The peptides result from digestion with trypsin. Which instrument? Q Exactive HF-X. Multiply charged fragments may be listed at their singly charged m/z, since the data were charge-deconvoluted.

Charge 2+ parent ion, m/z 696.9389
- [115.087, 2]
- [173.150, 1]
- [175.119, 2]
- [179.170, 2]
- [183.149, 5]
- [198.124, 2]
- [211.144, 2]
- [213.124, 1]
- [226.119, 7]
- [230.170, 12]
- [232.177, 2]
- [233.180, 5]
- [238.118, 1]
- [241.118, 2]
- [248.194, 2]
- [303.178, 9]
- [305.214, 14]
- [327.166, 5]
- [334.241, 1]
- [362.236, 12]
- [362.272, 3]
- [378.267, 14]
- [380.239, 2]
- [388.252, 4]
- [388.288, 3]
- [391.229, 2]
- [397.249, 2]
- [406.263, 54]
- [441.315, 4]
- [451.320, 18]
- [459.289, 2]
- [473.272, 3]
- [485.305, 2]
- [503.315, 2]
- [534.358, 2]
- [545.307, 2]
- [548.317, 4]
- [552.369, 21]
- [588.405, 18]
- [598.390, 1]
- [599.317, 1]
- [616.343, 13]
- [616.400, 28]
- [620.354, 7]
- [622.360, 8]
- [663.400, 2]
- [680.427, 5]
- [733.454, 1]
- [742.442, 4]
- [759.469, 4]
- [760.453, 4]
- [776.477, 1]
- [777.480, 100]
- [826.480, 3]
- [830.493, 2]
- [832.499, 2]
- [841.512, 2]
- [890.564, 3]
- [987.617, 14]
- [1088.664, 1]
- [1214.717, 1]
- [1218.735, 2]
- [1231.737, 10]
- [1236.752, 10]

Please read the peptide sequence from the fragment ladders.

Given a precursor m/z of 696.9389 and a charge of 2+, the neutral mass equals 1391.863 Da.

We read the y series from the C-terminus, starting from water plus a proton (19.018):
y1 451.320: +432.302 = K(+304.21)
y2 552.369: +101.049 = T
y3 680.427: +128.058 = Q
y4 777.480: +97.053 = P
y5 890.564: +113.084 = L/I
y6 987.617: +97.053 = P
Remainder from the last y ion to MH+: 405.25 = T with the terminal +304.21

Reading the b ions from the N-terminus, with a proton (1.007) as the start:
b1 406.263: +405.256 = T with the terminal +304.21
b2 503.315: +97.052 = P
b3 616.400: +113.085 = L/I
b5 841.512: +225.112 = a gap that fits P + Q (order open)
From the final b ion to the full peptide (MH+, water subtracted): 533.35 = a gap that fits K(+304.21) + T (order open)

Record: peptide [TMTpro]-TPIPQTK[TMTpro], matched; mass 1391.863 Da, calculated. Note that the steps do not separate L from I.

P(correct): 99%
Interpreted peaks:
- y1, 451.320
- y2, 552.369
- y3, 680.427
- y4, 777.480
- y5, 890.564
- y6, 987.617
- b1, 406.263
- b2, 503.315
- b3, 616.400
- b5, 841.512
- y2-H2O, 534.358
- y3-NH3, 663.400
- y4-H2O, 759.469
- y4-NH3, 760.453
- y4-H2O^2, 380.239
- b2-H2O, 485.305
- b3-H2O, 598.390
- a1, 378.267
- a3, 588.405
- int PI-CO, 183.149
- int PQ-CO, 198.124
- int PI, 211.144
- int PQ, 226.119
- int PQT, 327.166
- intact tag, 305.214